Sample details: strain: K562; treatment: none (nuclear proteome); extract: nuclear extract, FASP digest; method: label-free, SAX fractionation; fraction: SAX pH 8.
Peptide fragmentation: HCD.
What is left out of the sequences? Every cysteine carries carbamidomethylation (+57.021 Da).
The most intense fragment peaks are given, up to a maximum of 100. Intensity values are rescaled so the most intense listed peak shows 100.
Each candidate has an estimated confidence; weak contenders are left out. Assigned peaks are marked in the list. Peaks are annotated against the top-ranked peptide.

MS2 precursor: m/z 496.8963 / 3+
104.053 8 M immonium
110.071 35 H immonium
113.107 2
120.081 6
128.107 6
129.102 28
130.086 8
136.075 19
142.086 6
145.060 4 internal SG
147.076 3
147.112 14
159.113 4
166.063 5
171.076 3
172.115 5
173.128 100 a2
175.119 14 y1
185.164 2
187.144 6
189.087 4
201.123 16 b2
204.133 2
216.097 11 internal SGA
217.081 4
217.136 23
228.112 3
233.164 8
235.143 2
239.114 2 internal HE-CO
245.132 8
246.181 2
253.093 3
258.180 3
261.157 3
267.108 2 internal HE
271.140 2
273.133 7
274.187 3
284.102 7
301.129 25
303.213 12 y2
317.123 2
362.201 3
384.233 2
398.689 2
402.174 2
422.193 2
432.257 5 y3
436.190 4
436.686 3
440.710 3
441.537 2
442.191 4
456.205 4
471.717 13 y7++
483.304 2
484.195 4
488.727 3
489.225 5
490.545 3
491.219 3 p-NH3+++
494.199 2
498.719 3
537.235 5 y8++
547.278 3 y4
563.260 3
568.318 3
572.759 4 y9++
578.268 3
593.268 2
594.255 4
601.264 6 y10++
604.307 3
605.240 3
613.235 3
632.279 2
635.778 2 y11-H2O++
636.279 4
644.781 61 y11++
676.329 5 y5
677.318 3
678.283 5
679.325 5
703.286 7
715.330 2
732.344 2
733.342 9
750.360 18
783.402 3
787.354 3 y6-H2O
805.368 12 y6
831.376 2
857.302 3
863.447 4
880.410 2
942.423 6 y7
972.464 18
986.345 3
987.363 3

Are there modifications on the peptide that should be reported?
The answer is no.

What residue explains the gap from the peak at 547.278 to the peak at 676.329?
A residue mass of 129.043, that of glutamate (E), matches the observed gap of 129.051.

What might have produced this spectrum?
1) SISGAMHEEDEKR	almost certain, 99%

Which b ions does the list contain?
b2.

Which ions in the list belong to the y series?
y1, y2, y3, y4, y5, y6, y7, y8, y9, y10 and y11.